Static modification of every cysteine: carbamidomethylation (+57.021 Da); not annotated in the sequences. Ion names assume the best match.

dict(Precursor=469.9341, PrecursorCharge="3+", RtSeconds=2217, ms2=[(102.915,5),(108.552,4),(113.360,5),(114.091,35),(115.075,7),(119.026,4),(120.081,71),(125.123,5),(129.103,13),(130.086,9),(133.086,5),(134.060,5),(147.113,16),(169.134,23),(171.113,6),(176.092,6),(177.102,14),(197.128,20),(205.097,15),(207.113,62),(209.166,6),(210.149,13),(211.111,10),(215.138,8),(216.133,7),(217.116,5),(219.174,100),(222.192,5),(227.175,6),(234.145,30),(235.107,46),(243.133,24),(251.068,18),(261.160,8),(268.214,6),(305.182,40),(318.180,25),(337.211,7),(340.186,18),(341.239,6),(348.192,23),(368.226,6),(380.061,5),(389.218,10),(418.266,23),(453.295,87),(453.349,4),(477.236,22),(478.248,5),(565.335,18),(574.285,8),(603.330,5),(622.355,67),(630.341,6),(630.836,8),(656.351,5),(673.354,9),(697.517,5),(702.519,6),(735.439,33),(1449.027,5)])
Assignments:
m/z 147.113: y1 +K
m/z 234.145: y2 +S
m/z 305.182: y3 +A
m/z 418.266: y4 +L
m/z 565.335: y5 +F
m/z 622.355: y6 +G
m/z 735.439: y7 +I
m/z 368.226: y7(2+)
m/z 235.107: b2 +SF
m/z 348.192: b3 +L
m/z 477.236: b4 +E
m/z 574.285: b5 +P
m/z 673.354: b6 +V
m/z 129.103: y1-H2O
m/z 130.086: y1-NH3
m/z 216.133: y2-H2O
m/z 217.116: y2-NH3
m/z 207.113: a2
m/z 169.134: int(PV-CO)
m/z 171.113: int(IG)
m/z 177.102: int(GF-CO)
m/z 197.128: int(PV)
m/z 205.097: int(GF)
m/z 215.138: int(LE-CO)
m/z 243.133: int(LE)
m/z 261.160: int(FL)
m/z 318.180: int(IGF)
m/z 340.186: int(LEP)
m/z 389.218: int(GFLA)
m/z 120.081: imm. F
Rank 1: SFLEPVIGFLASK
Match confidence: confident
Could also be: none
Mods: none
Formula: C68H106N14O18
Theoretical neutral mass: 1406.7810 Da
Precursor mass error: -0.3 ppm
Intensity explained: 63%
Precursor neutral mass: 1406.780 Da
Order taken from the database: S1-F2

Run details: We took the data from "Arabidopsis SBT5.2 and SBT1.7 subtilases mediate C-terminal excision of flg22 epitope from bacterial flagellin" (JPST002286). The study sought Arabidopsis apoplastic proteases that cleave bacterial flagellin at the C-terminus of the flg22 epitope. Proteins secreted into submerged culture medium were separated by native two-dimensional electrophoresis, active gel pieces were found with a fluorescence-quenching substrate and identified by in-gel digestion proteomics. Flagellin digests made with medium from wild-type and subtilase mutant plants were compared, and the leaf apoplast proteome was compared with the submerged culture medium proteome. Sample conditions: organism: Arabidopsis thaliana; strain: Columbia; material: native 2D gel piece of submerged culture medium; genotype: wild type; medium: B5 liquid medium with 1% sucrose; extract: in-gel Lys-C/trypsin digest; in-gel activity: highest active spot. enzyme=trypsin. Fragmentation was carried out by HCD, with Q Exactive as the instrument.